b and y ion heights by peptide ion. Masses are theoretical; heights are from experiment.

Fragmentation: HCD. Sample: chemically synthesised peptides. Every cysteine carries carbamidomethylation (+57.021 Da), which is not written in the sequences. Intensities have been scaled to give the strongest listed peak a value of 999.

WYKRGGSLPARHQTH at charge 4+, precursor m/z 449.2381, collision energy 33
-----
picco 156.077 int. 999 <y1+>
picco 257.124 int. 139 <y2+>
picco 261.625 int. 10 <y4++>
picco 282.816 int. 32 <y7+++>
picco 317.677 int. 8 <b4++>
picco 339.675 int. 6 <y5++>
picco 346.187 int. 16 <b5++>
picco 350.150 int. 17 <b2+>
picco 375.194 int. 8 <y6++>
picco 385.183 int. 22 <y3+>
picco 423.720 int. 266 <y7++>
picco 424.904 int. 13 <b11+++>
picco 439.569 int. 68 <y12+++>
picco 470.590 int. 45 <b12+++>
picco 474.756 int. 12 <b8++>
picco 480.262 int. 37 <y8++>
picco 482.268 int. 348 <y13+++>
picco 513.276 int. 27 <b13+++>
picco 522.242 int. 21 <y4+>
picco 523.283 int. 24 <b9++>
picco 536.622 int. 976 <y14+++>
picco 546.959 int. 10 <b14+++>
picco 580.800 int. 39 <y11++>
picco 636.852 int. 53 <b11++>
picco 658.850 int. 8 <y12++>
picco 678.343 int. 10 <y5+>
picco 691.367 int. 45 <b5+>
picco 705.381 int. 87 <b12++>
picco 749.380 int. 19 <y6+>
picco 846.433 int. 57 <y7+>
-----

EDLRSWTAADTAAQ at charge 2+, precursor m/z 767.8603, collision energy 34
-----
picco 147.076 int. 999 <y1+>
picco 218.114 int. 500 <y2+>
picco 245.077 int. 45 <b2+>
picco 289.151 int. 23 <y3+>
picco 390.198 int. 28 <y4+>
picco 444.714 int. 32 <b7++>
picco 480.233 int. 83 <b8++>
picco 514.262 int. 80 <b4+>
picco 515.751 int. 49 <b9++>
picco 573.265 int. 27 <b10++>
picco 601.294 int. 54 <b5+>
picco 623.789 int. 81 <b11++>
picco 787.373 int. 98 <b6+>
picco 888.421 int. 164 <b7+>
picco 959.458 int. 305 <b8+>
picco 1030.495 int. 225 <b9+>
picco 1145.522 int. 457 <b10+>
picco 1246.570 int. 145 <b11+>
picco 1317.607 int. 200 <b12+>
picco 1388.644 int. 120 <b13+>
-----

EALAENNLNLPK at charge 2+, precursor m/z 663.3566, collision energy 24
-----
picco 147.113 int. 47 <y1+>
picco 201.087 int. 549 <b2+>
picco 244.166 int. 999 <y2+>
picco 314.171 int. 374 <b3+>
picco 357.250 int. 188 <y3+>
picco 385.208 int. 126 <b4+>
picco 406.735 int. 7 <y7++>
picco 471.256 int. 42 <y8++>
picco 471.293 int. 166 <y4+>
picco 506.775 int. 135 <y9++>
picco 514.251 int. 60 <b5+>
picco 563.317 int. 415 <y10++>
picco 584.377 int. 100 <y5+>
picco 598.835 int. 34 <y11++>
picco 628.294 int. 15 <b6+>
picco 698.420 int. 126 <y6+>
picco 742.337 int. 17 <b7+>
picco 812.462 int. 497 <y7+>
picco 855.421 int. 29 <b8+>
picco 941.505 int. 690 <y8+>
picco 969.464 int. 39 <b9+>
picco 1012.542 int. 710 <y9+>
picco 1082.548 int. 156 <b10+>
picco 1125.626 int. 132 <y10+>
picco 1196.663 int. 3 <y11+>
-----

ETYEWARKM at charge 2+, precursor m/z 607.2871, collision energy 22
-----
picco 231.098 int. 351 <b2+>
picco 278.153 int. 207 <y2+>
picco 434.254 int. 181 <y3+>
picco 492.242 int. 991 <y7++>
picco 505.292 int. 452 <y4+>
picco 523.203 int. 179 <b4+>
picco 532.762 int. 474 <b8++>
picco 542.766 int. 492 <y8++>
picco 691.371 int. 999 <y5+>
picco 820.413 int. 403 <y6+>
picco 936.421 int. 183 <b7+>
picco 983.477 int. 626 <y7+>
-----

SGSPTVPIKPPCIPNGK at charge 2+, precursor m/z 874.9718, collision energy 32
-----
picco 147.113 int. 121 <y1+>
picco 204.134 int. 65 <y2+>
picco 415.230 int. 421 <y4+>
picco 430.193 int. 180 <b5+>
picco 529.262 int. 106 <b6+>
picco 610.845 int. 80 <y11++>
picco 611.318 int. 69 <b12++>
picco 759.429 int. 77 <y14++>
picco 785.397 int. 75 <y7+>
picco 882.450 int. 999 <y8+>
picco 1010.545 int. 164 <y9+>
picco 1220.682 int. 969 <y11+>
picco 1334.714 int. 75 <b13+>
-----

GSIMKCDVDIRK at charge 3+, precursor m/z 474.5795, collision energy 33
-----
picco 145.061 int. 150 <b2+>
picco 147.113 int. 140 <y1+>
picco 208.653 int. 91 <y3++>
picco 258.145 int. 99 <b3+>
picco 266.166 int. 58 <y4++>
picco 303.214 int. 99 <y2+>
picco 315.700 int. 148 <y5++>
picco 389.185 int. 19 <b4+>
picco 416.298 int. 999 <y3+>
picco 453.229 int. 175 <y7++>
picco 517.277 int. 505 <y8++>
picco 517.280 int. 505 <b5+>
picco 531.325 int. 755 <y4+>
picco 582.797 int. 769 <y9++>
picco 630.393 int. 207 <y5+>
picco 639.339 int. 154 <y10++>
picco 677.311 int. 25 <b6+>
picco 682.855 int. 16 <y11++>
picco 745.420 int. 300 <y6+>
picco 792.338 int. 201 <b7+>
picco 905.451 int. 845 <y7+>
picco 1033.546 int. 142 <y8+>
picco 1164.586 int. 15 <y9+>
-----

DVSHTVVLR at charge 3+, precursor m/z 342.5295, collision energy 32
-----
picco 175.119 int. 630 <y1+>
picco 215.103 int. 23 <b2+>
picco 288.203 int. 360 <y2+>
picco 362.727 int. 112 <y6++>
picco 387.271 int. 349 <y3+>
picco 406.243 int. 70 <y7++>
picco 486.340 int. 386 <y4+>
picco 540.241 int. 22 <b5+>
picco 587.388 int. 999 <y5+>
picco 724.446 int. 32 <y6+>
-----